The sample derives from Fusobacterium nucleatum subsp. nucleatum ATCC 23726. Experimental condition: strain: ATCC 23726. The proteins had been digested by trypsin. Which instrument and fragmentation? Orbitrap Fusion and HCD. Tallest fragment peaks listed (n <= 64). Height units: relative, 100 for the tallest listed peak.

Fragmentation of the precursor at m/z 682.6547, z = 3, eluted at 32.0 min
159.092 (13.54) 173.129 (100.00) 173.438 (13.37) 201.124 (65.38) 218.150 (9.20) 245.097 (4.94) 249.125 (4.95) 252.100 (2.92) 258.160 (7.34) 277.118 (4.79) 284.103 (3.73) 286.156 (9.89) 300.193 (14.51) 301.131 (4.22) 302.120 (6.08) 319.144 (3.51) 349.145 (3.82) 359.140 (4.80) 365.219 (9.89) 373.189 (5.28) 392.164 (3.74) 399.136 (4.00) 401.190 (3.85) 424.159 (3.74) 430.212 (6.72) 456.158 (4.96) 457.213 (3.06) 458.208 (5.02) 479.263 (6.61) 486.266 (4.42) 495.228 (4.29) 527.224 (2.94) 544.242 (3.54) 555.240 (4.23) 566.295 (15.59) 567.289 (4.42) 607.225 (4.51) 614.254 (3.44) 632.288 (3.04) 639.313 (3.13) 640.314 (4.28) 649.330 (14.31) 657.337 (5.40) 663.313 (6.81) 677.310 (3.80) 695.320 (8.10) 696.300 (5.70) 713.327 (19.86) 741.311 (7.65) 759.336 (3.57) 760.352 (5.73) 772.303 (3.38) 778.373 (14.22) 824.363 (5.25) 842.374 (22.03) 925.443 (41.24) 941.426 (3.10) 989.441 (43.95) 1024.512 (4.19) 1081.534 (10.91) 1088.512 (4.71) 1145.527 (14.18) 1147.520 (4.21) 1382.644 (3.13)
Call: TVVWNGPM(ox)GVFEM(ox)SNFAK [99%]
Modifications: oxidation on M8 and oxidation on M13; Chemical formula: C92H136N22O27S2; Calculated monoisotopic mass: 2044.9387 Da; Error: +1.8 ppm; Matched intensity: 80%; Backbone bonds with an ion: 12 of 17; Protein: Phosphoglycerate kinase (pgk, Q8RFN7); Protein positions: 316-333; Residues whose order the peaks leave open: T1-V2, W4-G6, P7-M8, A17-K18
Ion assignments: 218.150 is y2 | 365.219 is y3 | 479.263 is y4 | 566.295 is y5 | 713.327 is y6 | 842.374 is y7 | 989.441 is y8 | 495.228 is y8++ | 1088.512 is y9 | 1145.527 is y10 | 695.320 is y12++ | 201.124 is b2 | 300.193 is b3 | 657.337 is b6 | 649.330 is y6-CH4SO | 696.300 is y6-NH3 | 778.373 is y7-CH4SO | 824.363 is y7-H2O | 925.443 is y8-CH4SO | 1024.512 is y9-CH4SO | 1081.534 is y10-CH4SO | 663.313 is y12-CH4SO++ | 1382.644 is y13-CH4SO | 640.314 is b6-NH3 | 941.426 is b9-NH3 | 173.129 is a2 | 245.097 is PM(ox) internal | 249.125 is FE-CO internal | 258.160 is VW-CO internal | 277.118 is FE internal | 286.156 is VW internal | 301.131 is WN internal | 302.120 is GPM(ox) internal | 359.140 is GPM(ox)G internal | 159.092 is imm(W)